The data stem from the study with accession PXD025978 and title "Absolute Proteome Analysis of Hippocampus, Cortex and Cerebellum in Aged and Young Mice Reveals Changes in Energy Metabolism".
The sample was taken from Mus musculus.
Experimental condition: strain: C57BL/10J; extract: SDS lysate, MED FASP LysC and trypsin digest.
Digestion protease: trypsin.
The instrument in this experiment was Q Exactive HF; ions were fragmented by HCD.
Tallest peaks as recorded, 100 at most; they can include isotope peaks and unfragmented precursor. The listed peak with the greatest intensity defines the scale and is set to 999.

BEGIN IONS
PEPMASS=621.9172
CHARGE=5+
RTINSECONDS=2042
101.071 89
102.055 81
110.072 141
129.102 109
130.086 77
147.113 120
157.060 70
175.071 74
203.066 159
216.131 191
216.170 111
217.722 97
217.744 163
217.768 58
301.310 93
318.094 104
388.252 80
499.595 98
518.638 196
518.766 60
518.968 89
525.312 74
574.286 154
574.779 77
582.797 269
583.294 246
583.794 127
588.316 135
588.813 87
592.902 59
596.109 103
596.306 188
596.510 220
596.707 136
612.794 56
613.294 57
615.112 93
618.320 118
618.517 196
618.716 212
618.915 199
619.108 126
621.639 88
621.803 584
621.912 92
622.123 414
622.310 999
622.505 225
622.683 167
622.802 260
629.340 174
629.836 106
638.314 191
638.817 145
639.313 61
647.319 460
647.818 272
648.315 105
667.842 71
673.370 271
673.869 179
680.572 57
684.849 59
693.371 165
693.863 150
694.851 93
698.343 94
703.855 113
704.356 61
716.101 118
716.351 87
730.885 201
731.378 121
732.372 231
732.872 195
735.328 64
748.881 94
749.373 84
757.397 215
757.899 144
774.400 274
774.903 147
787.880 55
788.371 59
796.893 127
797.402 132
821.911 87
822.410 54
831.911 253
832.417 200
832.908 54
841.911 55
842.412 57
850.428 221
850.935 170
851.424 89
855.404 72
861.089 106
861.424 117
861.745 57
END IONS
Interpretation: EPPRAANRASDQLGEQQGRPFSSTHAAVK
Match confidence: very likely
Modifications: none | Elemental formula: C130H209N45O44 | Precursor error: -0.1 ppm | Explained intensity: 44% | Protein's organism: Mus musculus | Precursor neutral mass: 3104.550 Da | Order not shown by the fragments: P2-Q12, G18-T24, A26-V28
Peak identities: 101.071 imm(Q); 102.055 a1; 110.072 imm(H); 129.102 y1-H2O; 130.086 y1-NH3; 147.113 y1; 388.252 y4; 525.312 y5; 574.286 b16^3+; 574.779 b11-NH3^2+; 596.109 y28^5+; 596.306 y28^5+ isotope; 596.510 y28^5+ 2nd isotope; 596.707 y28^5+ 3rd isotope; 618.320 p-H2O^5+; 618.517 p-NH3^5+; 618.716 p-NH3^5+ isotope; 618.915 p-NH3^5+ 2nd isotope; 629.340 y12^2+; 629.836 y12^2+ isotope; 638.314 b12-H2O^2+; 638.817 b12-H2O^2+ isotope; 639.313 b12-H2O^2+ 2nd isotope; 647.319 b12^2+; 647.818 b12^2+ isotope; 648.315 b12^2+ 2nd isotope; 684.849 y13-NH3^2+; 693.371 y13^2+; 694.851 b13-H2O^2+; 703.855 b13^2+; 704.356 b13^2+ isotope; 732.372 b14^2+; 732.872 b14^2+ isotope; 748.881 y14-NH3^2+; 757.397 y14^2+; 757.899 y14^2+ isotope; 787.880 b15-H2O^2+; 788.371 b15-NH3^2+; 796.893 b15^2+; 797.402 b15^2+ isotope; 821.911 y15^2+; 822.410 y15^2+ isotope; 841.911 y16-NH3^2+; 842.412 y16-NH3^2+ isotope; 850.428 y16^2+; 850.935 y16^2+ isotope; 861.089 b24^3+; 861.424 b24^3+ isotope